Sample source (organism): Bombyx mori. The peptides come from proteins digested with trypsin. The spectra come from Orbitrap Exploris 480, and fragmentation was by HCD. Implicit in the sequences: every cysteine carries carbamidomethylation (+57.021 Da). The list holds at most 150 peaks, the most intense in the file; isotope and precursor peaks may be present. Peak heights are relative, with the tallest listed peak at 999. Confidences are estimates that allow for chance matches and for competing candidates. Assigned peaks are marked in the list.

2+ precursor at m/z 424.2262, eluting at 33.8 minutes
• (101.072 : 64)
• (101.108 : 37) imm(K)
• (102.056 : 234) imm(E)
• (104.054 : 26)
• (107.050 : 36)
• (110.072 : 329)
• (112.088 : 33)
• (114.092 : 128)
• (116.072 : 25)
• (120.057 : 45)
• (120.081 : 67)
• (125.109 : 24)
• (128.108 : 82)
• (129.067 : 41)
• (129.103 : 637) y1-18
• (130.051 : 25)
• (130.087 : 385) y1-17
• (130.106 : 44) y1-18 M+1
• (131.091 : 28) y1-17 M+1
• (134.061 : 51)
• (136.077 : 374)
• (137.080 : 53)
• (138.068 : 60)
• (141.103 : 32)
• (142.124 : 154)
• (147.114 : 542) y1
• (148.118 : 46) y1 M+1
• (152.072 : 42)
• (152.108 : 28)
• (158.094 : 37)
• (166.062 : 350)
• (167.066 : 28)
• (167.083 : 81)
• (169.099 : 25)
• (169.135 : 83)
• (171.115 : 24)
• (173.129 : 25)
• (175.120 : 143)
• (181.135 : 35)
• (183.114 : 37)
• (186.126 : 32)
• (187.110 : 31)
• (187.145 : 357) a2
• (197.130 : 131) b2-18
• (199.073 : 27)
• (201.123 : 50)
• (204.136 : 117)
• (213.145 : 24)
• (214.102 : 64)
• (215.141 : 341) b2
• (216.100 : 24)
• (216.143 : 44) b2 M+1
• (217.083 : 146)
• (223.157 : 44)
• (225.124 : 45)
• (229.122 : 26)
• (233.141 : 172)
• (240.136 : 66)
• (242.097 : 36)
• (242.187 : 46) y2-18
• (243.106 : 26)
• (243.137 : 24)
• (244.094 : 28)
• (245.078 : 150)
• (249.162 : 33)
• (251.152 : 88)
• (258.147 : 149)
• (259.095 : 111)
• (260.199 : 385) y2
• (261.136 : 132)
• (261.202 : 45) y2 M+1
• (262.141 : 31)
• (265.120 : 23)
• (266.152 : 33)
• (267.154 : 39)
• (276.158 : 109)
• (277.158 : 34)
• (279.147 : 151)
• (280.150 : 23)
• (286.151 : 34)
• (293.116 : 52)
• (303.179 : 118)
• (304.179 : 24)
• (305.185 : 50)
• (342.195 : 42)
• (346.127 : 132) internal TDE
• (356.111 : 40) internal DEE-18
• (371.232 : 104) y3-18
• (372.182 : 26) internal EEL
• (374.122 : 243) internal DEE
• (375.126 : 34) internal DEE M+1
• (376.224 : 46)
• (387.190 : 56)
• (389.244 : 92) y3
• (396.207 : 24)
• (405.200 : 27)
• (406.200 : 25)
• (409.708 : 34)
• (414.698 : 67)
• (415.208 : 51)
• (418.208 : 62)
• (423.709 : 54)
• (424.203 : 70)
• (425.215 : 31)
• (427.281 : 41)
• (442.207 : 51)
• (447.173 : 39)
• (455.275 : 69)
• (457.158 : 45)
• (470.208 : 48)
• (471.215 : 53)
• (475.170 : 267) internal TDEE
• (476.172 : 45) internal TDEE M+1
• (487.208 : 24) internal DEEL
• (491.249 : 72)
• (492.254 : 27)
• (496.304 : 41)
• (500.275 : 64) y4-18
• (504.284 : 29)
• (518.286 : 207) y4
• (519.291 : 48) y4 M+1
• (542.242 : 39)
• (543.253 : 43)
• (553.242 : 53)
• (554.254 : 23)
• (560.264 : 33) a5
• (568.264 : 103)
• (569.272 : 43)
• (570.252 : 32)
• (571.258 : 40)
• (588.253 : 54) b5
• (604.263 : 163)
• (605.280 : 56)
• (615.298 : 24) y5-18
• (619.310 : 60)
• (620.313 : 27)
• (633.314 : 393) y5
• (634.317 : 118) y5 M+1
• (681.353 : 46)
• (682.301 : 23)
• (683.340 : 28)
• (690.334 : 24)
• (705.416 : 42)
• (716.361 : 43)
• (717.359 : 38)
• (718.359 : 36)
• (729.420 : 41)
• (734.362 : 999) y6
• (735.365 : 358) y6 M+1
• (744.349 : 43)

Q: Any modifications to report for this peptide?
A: No modification to report.

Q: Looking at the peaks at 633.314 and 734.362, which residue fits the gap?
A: The observed gap, 101.048, agrees with the residue mass of threonine (T), 101.048.

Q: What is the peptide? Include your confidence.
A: {"ITDEELK": "fairly high", "LTDEEIK": "very low"}
The I/L forms fit the peaks equally well.

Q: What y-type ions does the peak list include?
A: y1, y2, y3, y4, y5 and y6.

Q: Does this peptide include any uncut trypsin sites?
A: None present.

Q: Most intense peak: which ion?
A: m/z 734.362 corresponds to y6, i.e. the last 6 residues (TDEELK), charge 1+.

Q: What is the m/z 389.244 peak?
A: That peak, m/z 389.244, is y3: the last 3 residues (ELK), charge 1+.